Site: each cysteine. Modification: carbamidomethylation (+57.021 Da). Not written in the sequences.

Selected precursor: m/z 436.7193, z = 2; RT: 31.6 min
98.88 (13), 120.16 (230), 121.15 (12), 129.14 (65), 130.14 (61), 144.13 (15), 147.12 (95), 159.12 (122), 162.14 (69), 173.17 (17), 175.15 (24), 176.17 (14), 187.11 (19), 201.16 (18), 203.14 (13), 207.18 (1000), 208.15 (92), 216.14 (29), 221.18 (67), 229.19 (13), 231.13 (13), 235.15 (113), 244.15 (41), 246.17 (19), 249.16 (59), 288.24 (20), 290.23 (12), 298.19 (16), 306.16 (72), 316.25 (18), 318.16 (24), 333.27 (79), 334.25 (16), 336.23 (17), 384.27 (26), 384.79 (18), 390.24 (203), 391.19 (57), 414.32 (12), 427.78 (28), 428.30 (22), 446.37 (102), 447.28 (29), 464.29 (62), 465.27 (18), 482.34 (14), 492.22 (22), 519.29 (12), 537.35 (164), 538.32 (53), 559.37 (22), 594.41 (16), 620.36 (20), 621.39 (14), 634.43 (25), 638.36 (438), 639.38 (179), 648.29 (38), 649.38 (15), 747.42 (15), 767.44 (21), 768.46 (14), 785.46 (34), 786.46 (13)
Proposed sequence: SFTFGWK
Posterior probability: 99%
Other contenders: none
Modifications: none; Theoretical neutral mass: 871.4228 Da; Share of listed intensity explained: 69%; Precursor neutral mass: 871.424 Da; Order taken from the database: none
Identified fragments: [(147.12, "y1"), (333.27, "y2"), (390.24, "y3"), (537.35, "y4"), (638.36, "y5"), (785.46, "y6"), (235.15, "b2"), (129.14, "y1-H2O"), (767.44, "y6-H2O"), (318.16, "b3-H2O"), (207.18, "a2"), (427.78, "prec-H2O 2+"), (120.16, "immonium F"), (159.12, "immonium W"), (391.19, "y3 13C"), (538.32, "y4 13C"), (639.38, "y5 13C"), (786.46, "y6 13C")]

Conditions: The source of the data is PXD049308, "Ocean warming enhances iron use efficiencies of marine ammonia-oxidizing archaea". The sample material stems from Nitrosopumilus maritimus SCM1. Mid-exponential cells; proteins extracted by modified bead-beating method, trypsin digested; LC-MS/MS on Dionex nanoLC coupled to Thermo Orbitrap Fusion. The sample: strain: SCM1; material: whole cells; medium: trace metal clean medium with 1 mM ammonia. The protease here was trypsin. The instrument in this experiment was Orbitrap Fusion. Fragments were measured at unit resolution, so match them within 0.5 m/z.